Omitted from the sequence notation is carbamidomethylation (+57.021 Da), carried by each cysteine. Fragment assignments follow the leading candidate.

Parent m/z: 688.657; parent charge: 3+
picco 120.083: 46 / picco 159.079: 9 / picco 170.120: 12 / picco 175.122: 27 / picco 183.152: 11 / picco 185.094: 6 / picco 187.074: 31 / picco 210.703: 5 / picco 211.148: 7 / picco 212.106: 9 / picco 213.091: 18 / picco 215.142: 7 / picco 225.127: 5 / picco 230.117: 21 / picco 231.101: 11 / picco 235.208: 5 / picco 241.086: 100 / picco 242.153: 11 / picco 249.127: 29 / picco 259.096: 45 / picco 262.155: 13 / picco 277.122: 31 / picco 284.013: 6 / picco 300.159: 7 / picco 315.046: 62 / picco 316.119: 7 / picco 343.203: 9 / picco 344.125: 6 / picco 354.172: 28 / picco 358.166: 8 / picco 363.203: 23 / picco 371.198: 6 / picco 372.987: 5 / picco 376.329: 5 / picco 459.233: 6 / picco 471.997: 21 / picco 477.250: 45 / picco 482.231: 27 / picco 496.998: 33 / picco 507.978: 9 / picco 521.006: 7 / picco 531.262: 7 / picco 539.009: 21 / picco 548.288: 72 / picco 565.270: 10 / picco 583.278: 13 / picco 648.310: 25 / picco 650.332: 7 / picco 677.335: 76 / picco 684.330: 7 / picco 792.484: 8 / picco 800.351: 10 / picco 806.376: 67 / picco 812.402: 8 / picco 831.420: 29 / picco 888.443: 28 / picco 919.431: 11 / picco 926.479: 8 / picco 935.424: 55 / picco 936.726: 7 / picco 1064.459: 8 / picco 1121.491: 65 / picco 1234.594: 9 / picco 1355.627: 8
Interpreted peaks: 175.122 is y(1) +R; 262.155 is y(2) +S; 363.203 is y(3) +T; 477.250 is y(4) +N; 548.288 is y(5) +A; 677.335 is y(6) +E; 806.376 is y(7) +E; 935.424 is y(8) +E; 1064.459 is y(9) +E; 1121.491 is y(10) +G; 259.096 is b(2) +(+42.01)-SE; 459.233 is y(4)-H2O; 531.262 is y(5)-NH3; 241.086 is b(2)-H2O; 354.172 is b(3)-H2O; 482.231 is b(4)-H2O; 583.278 is b(5)-H2O; 684.330 is b(6)-H2O; 812.402 is b(7)-H2O; 231.101 is a(2); 159.079 is internal GE-CO; 187.074 is internal GE; 212.106 is internal QT-H2O; 230.117 is internal QT; 242.153 is internal IQ; 300.159 is internal LGE; 316.119 is internal GEE; 343.203 is internal IQT; 371.198 is internal EIQ
Peptide: (+42.01)-SEIQTTQLGEEEEANTSR
Assignment confidence: high, 99%
Mods: acetylation on the N-terminus | Monoisotopic mass: 2062.9291 Da | Bonds covered: 11 of 17 | Protein: Fc receptor-like protein 4 (FCRL4, Q96PJ5) | Residues: 464-481 | Observed mass: 2062.949 Da

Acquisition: The origin of the sample is Homo sapiens. Fragmentation technique: HCD.